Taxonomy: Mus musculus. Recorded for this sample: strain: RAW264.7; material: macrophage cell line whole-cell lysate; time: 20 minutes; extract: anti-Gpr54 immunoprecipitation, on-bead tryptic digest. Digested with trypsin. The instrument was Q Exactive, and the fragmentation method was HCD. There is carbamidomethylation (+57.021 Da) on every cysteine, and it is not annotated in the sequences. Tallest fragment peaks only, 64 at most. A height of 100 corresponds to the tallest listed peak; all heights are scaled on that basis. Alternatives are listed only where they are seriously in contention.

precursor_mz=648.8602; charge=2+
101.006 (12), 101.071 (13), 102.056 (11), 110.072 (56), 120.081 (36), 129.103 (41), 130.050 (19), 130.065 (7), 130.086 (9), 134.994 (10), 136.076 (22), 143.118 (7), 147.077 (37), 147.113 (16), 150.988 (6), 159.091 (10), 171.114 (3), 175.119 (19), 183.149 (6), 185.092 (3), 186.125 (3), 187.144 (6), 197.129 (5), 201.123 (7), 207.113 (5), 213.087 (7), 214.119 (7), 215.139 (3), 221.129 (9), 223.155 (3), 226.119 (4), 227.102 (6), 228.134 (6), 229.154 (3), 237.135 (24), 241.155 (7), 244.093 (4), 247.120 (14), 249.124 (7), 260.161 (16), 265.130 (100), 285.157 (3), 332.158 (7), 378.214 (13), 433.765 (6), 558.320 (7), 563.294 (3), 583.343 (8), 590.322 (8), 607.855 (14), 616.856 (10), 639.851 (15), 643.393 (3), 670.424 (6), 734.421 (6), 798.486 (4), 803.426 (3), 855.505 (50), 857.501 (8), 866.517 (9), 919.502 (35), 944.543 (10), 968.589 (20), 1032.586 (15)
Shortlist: unknown